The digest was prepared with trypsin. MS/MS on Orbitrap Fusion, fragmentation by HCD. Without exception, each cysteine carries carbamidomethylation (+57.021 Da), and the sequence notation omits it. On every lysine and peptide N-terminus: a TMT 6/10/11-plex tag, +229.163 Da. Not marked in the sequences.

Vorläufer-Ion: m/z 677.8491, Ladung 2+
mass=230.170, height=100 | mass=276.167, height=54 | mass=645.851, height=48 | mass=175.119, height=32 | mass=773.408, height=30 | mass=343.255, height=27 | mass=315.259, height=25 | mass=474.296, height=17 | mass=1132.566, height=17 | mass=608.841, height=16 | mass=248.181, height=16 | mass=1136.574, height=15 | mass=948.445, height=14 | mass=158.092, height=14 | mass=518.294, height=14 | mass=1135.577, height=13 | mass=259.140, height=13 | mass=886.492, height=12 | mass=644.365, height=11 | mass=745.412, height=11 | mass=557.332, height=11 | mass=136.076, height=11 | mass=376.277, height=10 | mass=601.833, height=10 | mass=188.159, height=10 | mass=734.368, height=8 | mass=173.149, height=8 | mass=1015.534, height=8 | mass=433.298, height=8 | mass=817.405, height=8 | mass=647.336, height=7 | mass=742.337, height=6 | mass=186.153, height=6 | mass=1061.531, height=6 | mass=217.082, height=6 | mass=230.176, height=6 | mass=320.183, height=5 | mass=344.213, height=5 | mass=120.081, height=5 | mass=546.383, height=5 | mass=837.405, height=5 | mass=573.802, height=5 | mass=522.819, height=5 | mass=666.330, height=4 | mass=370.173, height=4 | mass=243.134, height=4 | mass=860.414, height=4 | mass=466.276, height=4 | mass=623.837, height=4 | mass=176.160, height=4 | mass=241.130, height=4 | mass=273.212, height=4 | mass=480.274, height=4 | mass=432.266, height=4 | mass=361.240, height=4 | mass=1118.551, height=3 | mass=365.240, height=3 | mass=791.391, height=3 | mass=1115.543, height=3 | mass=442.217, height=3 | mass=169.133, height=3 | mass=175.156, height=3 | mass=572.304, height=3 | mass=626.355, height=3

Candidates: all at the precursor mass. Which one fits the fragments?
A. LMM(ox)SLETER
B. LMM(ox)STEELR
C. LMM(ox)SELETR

C: LMM(ox)SELETR. Count of matched b and y ions: 5 for A, 5 for B and 8 for C.

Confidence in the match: 0.98
Assignments: 230.170 = tag ion, 276.167 = y2, 645.851 = precursor-CH4SO 2+, 175.119 = y1, 773.408 = b5-CH4SO, 343.255 = b1, 315.259 = a1, 474.296 = b2, 948.445 = y8-CH4SO, 158.092 = y1-NH3, 518.294 = y4, 259.140 = y2-NH3, 886.492 = b6-CH4SO, 644.365 = b4-CH4SO, 557.332 = b3-CH4SO, 734.368 = y6, 1015.534 = b7-CH4SO, 817.405 = y7-CH4SO, 647.336 = y5, 837.405 = b5